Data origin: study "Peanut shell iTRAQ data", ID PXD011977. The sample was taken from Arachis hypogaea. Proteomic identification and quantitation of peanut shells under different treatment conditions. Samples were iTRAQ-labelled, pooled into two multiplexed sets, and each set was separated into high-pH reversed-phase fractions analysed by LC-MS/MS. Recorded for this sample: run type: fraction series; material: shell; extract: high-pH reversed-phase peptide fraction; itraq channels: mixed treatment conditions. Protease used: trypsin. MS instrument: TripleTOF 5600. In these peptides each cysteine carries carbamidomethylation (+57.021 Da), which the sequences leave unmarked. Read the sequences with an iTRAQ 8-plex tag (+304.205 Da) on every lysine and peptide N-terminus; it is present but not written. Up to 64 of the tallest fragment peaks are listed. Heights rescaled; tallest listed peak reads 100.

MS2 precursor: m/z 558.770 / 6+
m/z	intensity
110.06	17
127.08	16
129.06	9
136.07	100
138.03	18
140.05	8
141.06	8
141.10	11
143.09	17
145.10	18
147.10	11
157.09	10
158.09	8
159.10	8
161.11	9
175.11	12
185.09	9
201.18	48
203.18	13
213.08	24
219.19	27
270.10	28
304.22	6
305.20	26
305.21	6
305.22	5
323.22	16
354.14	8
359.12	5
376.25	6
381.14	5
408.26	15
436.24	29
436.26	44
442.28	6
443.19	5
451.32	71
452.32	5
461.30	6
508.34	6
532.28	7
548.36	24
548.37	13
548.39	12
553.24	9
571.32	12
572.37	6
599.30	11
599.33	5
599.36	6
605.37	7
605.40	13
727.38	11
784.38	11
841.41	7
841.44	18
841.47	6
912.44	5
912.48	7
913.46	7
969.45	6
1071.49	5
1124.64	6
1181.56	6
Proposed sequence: MYQGGAGPDVGGAGAGDDDYAPSGGSGAGPK, 0.90
Mods: only the fixed ones; Formula: C127[13C]14H215N39[15N]2O51S; Matched intensity: 24%; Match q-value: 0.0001; Organism: Arachis hypogaea; Observed mass: 3346.576 Da; Order not shown by the fragments: G7-D9, V10-A28
Assignments: cleaved tag = 305.22, a1 = 408.26, b1 = 436.26, int(PSGGSG) = 443.19, y1 = 451.32, y2 = 548.37, a2 = 571.32, b2 = 599.33, y3 = 605.40, b3 = 727.38, b4 = 784.38, b5 = 841.41, b6 = 912.44, b9 = 1181.56